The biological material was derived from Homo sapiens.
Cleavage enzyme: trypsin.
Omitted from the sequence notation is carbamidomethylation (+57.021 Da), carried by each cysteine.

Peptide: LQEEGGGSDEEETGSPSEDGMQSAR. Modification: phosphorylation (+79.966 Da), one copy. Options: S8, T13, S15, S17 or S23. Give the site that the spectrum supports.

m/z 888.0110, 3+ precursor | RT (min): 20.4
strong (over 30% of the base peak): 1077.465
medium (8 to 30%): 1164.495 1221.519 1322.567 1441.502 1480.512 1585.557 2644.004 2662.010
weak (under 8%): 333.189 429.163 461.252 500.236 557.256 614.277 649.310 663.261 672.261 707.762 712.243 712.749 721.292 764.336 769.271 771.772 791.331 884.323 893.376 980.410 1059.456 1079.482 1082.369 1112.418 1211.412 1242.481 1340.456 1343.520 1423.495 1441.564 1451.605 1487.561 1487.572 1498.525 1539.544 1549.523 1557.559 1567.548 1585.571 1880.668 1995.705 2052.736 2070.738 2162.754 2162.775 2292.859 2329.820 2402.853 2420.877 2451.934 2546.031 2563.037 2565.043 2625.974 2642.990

Ion(s) y13 at 1322.567, b12 at 1340.456 and y14 at 1451.605: match for S8, no match for T13. Judged by y11 at 1164.495, y12 at 1221.519 and y13 at 1322.567, the fit is to S8 and not to S15. y10 at 1077.465, y11 at 1164.495 and b15 at 1585.557 can be explained by S8 but not by S17. The site turns out to be S8: LQEEGGGS[Phospho]DEEETGSPSEDGMQSAR.

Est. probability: 0.99
Labelled peaks: 333.19 is y3, 429.16 is internal PSED, 461.25 is y4, 500.24 is b4, 557.26 is b5, 614.28 is b6, 649.31 is y6, 764.34 is y7, 893.38 is y8, 980.41 is y9, 1059.46 is y10-H2O, 1077.47 is y10, 1082.37 is b10, 1164.50 is y11, 1211.41 is b11, 1221.52 is y12, 1242.48 is b12-H3PO4, 1322.57 is y13, 1340.46 is b12, 1343.52 is b13-H3PO4, 1423.50 is b13-H2O, 1441.50 is b13, 1451.61 is y14, 1480.51 is b14-H2O, 1487.57 is b15-H3PO4, 1498.53 is b14, 1557.56 is a15, 1567.55 is b15-H2O, 1585.56 is b15, 1880.67 is b18-H2O, 1995.71 is b19-H2O, 2052.74 is b20-H2O, 2070.74 is b20, 2162.78 is y21, 2329.82 is b22, 2402.85 is y23-H2O, 2420.88 is y23, 2662.01 is precursor